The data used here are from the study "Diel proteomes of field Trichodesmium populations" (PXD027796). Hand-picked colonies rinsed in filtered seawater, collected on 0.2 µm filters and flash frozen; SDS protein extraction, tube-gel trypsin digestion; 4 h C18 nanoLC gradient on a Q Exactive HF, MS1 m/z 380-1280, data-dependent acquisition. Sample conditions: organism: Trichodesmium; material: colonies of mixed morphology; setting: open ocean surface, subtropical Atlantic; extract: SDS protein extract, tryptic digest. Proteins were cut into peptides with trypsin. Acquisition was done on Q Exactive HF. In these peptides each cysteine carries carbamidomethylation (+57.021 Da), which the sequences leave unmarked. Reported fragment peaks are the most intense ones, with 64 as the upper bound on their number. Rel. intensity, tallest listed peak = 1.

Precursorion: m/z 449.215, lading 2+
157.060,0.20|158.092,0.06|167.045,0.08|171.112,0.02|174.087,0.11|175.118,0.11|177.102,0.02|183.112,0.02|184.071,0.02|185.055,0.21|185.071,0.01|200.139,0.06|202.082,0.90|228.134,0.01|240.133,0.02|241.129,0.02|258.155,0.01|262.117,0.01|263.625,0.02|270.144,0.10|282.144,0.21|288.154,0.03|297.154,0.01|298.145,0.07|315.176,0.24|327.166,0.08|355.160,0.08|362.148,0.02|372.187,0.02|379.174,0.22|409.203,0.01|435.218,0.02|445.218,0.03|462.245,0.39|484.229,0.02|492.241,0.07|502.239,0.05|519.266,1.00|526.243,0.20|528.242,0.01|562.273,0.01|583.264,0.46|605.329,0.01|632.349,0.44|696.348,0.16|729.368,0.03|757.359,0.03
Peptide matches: {"SNLGFGM[+15.9949]R": "50%", "SNIGFGM[+15.9949]R": "50%"}
Leucine and isoleucine cannot be told apart here.
Matched peaks, taking the likeliest candidate: 158.092 (y1-NH3), 171.112 (int(LG)), 174.087 (a2), 175.118 (y1), 184.071 (b2-H2O), 185.055 (b2-NH3), 200.139 (int(NL-CO)), 202.082 (b2), 228.134 (int(NL)), 258.155 (y2-CH4SO), 262.117 (int(GFG)), 263.625 (y4^2+), 297.154 (b3-H2O), 315.176 (y3-CH4SO), 355.160 (b4-NH3), 362.148 (y3-NH3), 372.187 (b4), 379.174 (y3), 462.245 (y4-CH4SO), 519.266 (y5-CH4SO), 526.243 (y4), 583.264 (y5), 632.349 (y6-CH4SO), 696.348 (y6)